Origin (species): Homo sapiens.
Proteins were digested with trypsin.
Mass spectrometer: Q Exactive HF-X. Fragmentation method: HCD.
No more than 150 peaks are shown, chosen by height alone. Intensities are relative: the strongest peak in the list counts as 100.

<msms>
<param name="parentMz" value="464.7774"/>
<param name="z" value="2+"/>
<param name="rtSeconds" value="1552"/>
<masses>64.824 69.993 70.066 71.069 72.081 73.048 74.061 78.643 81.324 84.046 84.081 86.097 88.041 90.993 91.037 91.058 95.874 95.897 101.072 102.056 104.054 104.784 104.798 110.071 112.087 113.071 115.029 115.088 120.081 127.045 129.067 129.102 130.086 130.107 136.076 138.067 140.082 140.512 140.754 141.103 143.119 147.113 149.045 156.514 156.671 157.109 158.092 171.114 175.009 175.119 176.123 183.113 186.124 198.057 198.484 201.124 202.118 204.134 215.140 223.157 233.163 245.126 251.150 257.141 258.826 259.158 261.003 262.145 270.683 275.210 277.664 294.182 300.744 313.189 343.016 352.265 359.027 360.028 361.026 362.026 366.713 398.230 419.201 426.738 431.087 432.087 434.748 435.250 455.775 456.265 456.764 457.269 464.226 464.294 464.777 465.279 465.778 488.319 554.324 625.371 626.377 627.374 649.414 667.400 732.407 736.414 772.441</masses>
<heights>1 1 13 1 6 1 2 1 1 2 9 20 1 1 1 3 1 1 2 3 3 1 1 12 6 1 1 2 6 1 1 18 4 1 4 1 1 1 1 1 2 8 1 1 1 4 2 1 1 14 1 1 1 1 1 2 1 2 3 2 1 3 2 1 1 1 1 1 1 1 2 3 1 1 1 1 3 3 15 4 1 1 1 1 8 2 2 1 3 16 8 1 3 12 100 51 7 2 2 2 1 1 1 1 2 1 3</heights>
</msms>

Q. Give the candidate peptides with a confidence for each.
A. RFHLLSR [98%]

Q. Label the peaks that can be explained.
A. immonium L/I (86.097), immonium H (110.071), immonium R-NH3 (112.087), immonium F (120.081), y(1)-H2O (157.109), y(1)-NH3 (158.092), y(1) (175.119), y(1) M+1 (176.123), y(2)-NH3 (245.126), y(2) (262.145), b(4)++ (277.664), y(5)++ (313.189), prec-H2O++ (455.775), prec-NH3++ (456.265), prec-NH3++ M+1 (456.764), prec-NH3++ M+2 (457.269), prec++ (464.777), prec++ M+1 (465.279), prec++ M+2 (465.778), y(4) (488.319), b(4) (554.324), y(5) (625.371), y(5) M+1 (626.377), b(5) (667.400), b(6)-H2O (736.414), y(6) (772.441)

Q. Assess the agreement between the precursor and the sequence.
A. A theoretical m/z of 464.7774 puts the error at 0.0 ppm.

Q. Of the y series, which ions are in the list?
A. y1, y2, y4, y5 and y6.

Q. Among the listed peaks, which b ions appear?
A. b4 and b5.

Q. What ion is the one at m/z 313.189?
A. mz=313.189; ion=y(5)++; description=the last 5 residues (HLLSR), charge 2+